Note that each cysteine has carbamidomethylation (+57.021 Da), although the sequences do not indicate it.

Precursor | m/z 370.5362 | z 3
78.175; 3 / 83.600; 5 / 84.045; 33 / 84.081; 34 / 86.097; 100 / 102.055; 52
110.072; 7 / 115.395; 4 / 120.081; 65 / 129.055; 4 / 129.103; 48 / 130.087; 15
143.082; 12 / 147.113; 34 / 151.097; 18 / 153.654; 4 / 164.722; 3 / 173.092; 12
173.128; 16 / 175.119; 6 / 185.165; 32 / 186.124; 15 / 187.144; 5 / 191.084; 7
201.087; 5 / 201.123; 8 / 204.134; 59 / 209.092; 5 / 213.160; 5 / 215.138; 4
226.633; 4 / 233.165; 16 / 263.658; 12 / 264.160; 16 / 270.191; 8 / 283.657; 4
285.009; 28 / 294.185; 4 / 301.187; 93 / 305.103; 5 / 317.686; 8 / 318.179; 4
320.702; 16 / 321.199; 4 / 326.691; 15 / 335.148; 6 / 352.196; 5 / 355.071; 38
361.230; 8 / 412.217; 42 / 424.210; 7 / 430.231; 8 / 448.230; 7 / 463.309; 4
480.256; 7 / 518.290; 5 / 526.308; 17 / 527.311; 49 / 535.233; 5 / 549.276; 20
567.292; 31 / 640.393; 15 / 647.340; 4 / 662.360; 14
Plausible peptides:
1. TIHGASIEPGK (99%)
Modifications: none
Elemental formula: C48H80N14O16
Theoretical neutral mass: 1108.5877 Da
Error: -0.8 ppm
Matched intensity: 59%
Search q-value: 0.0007
Protein's organism: Psylliodes chrysocephalus
Neutral mass: 1108.587 Da
Fragment matches:
E-H2O immonium: 84.05
K-NH3 immonium: 84.08
L/I immonium: 86.10
E immonium: 102.06
H immonium: 110.07
y1-H2O: 129.10
y1-NH3: 130.09
y1: 147.11
y3²⁺: 151.10
int SI-CO: 173.13
y2-H2O: 186.12
a2: 187.14
int SI: 201.12
y2: 204.13
b2: 215.14
y3: 301.19
b3: 352.20
y4-H2O: 412.22
y4: 430.23
y9²⁺: 448.23
b5: 480.26
b6-H2O: 549.28
b6: 567.29
b7-H2O: 662.36

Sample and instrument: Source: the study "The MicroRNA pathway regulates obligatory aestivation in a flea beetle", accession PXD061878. Origin (species): Psylliodes chrysocephalus. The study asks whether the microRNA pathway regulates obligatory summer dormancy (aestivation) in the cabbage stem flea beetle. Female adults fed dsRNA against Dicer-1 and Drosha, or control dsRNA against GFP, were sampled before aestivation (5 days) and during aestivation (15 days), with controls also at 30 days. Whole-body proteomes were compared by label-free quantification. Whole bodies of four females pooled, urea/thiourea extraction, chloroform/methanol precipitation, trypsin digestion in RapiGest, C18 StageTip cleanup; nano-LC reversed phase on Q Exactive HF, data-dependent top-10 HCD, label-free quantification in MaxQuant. Enzymatic digestion was performed using trypsin. Precursor fragmentation: HCD.